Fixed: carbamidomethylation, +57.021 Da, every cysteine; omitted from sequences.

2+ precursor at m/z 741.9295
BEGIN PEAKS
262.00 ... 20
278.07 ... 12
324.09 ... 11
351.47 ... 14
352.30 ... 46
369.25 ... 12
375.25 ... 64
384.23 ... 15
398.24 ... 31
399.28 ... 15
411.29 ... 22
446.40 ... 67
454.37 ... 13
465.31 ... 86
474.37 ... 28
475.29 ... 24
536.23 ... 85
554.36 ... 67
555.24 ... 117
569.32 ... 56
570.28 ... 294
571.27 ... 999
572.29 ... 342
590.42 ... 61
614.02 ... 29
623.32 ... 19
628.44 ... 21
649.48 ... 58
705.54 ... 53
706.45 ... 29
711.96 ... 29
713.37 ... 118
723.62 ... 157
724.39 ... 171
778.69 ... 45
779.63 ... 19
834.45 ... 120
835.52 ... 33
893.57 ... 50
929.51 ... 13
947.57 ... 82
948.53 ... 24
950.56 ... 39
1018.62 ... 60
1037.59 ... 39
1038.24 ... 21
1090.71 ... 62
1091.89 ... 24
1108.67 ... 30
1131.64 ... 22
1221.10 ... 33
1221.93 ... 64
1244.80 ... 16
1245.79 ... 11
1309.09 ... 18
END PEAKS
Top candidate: [Delta:H(2)C(2)]-LVLLALEDGSALSR [90%]
Calculated mass: 1481.8453 Da; Intensity explained: 29%; Bonds covered: 9 of 13; Order not fixed by the main ion series: L1-L3, L12-R14
Peak assignments: 352.30 b3; 375.25 y3; 446.40 y4; 465.31 b4; 474.37 y9^2+; 590.42 y6; 649.48 b6; 705.54 y7; 706.45 y7 iso1; 778.69 b7; 779.63 b7 iso1; 834.45 y8; 835.52 y8 iso1; 893.57 b8; 929.51 y9-H2O; 947.57 y9; 948.53 y9 iso1; 950.56 b9; 1018.62 y10; 1037.59 b10; 1090.71 b11-H2O; 1091.89 b11-H2O iso1; 1108.67 b11; 1131.64 y11

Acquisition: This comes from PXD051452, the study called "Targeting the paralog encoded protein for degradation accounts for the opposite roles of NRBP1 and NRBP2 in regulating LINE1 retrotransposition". Organism(s): Homo sapiens. Protein cleavage by trypsin. Fragments were measured at unit resolution, so match them within 0.5 m/z.